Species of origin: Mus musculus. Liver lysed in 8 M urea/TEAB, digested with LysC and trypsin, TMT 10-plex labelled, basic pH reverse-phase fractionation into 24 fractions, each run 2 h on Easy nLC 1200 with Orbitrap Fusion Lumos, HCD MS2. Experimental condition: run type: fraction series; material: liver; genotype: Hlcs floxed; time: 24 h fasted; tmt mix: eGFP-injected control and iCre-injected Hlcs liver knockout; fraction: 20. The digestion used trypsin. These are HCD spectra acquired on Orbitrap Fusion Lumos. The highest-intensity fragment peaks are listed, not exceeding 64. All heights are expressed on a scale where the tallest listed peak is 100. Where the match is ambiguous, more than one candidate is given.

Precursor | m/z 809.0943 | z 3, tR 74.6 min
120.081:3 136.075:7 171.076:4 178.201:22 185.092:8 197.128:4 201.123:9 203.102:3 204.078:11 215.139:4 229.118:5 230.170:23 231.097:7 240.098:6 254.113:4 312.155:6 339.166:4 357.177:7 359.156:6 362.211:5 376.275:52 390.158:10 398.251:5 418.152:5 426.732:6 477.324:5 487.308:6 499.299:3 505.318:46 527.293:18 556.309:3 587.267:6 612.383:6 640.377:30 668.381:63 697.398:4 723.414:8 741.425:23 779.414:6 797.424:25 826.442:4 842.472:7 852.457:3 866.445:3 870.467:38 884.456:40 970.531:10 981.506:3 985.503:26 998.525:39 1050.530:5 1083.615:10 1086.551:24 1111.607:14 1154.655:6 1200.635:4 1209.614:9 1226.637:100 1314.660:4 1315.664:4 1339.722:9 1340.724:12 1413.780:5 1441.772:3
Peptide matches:
#1 RIQEITEQLDITTSEYEK(tmt)	0.99
Formula: C102[13C]4H174N25[15N]O38
Share of listed intensity explained: 87%
Backbone bonds with an ion: 15 of 17
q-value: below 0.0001
Organism: Mus musculus
Order not shown by the fragments: R1-Q3
Fragment annotation:
136.075: imm. Y
185.092: int(TT-H2O)
197.128: int(IT-H2O)
201.123: int(LD-CO)
203.102: int(TT)
215.139: int(IT)
229.118: int(LD)
230.170: cleaved tag
231.097: int(TE)
357.177: int(QLD)
359.156: int(TEQ)
362.211: b6-H2O^2
376.275: y1
398.251: b3
426.732: b7-H2O^2
487.308: y2-H2O
499.299: a4
505.318: y2
527.293: b4
556.309: b9^2
612.383: a5
640.377: b5
668.381: y3
723.414: b6-H2O
741.425: b6
779.414: y4-H2O
797.424: y4
842.472: a7
852.457: b7-H2O
866.445: y5-H2O
870.467: b7
884.456: y5
970.531: a8
981.506: b8-NH3
985.503: y6
998.525: b8
1083.615: a9
1086.551: y7
1111.607: b9
1209.614: b10-NH3
1226.637: b10
1314.660: y9
1315.664: y9 13C
1339.722: b11
1340.724: b11 13C